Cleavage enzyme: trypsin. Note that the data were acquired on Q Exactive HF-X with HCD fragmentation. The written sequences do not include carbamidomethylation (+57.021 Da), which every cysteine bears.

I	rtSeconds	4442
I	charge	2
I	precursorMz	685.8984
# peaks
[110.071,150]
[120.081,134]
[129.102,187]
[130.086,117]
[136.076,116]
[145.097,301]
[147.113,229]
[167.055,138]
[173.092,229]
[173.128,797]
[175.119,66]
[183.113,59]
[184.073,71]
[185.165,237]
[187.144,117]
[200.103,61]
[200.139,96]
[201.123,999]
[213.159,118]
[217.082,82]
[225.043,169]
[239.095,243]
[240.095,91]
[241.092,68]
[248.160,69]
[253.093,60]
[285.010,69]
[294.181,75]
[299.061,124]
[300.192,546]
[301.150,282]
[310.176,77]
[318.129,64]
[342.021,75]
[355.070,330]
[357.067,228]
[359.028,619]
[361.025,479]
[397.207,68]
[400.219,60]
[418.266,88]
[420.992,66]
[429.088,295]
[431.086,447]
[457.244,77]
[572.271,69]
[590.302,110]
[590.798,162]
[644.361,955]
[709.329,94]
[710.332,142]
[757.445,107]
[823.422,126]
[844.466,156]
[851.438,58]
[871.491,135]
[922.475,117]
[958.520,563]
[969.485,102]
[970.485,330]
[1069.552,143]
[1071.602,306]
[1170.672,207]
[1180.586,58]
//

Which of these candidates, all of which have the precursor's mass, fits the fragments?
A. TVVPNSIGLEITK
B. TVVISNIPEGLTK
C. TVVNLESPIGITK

It is B, TVVISNIPEGLTK.

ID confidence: secure
Assigned peaks: 147.11 y1 +K; 248.16 y2 +T; 418.27 y4 +GL; 644.36 y6 +PE; 757.45 y7 +I; 871.49 y8 +N; 958.52 y9 +S; 1071.60 y10 +I; 1170.67 y11 +V; 201.12 b2 +TV; 300.19 b3 +V; 129.10 y1-H2O; 130.09 y1-NH3; 183.11 b2-H2O; 173.13 a2; 397.21 int(IPEG)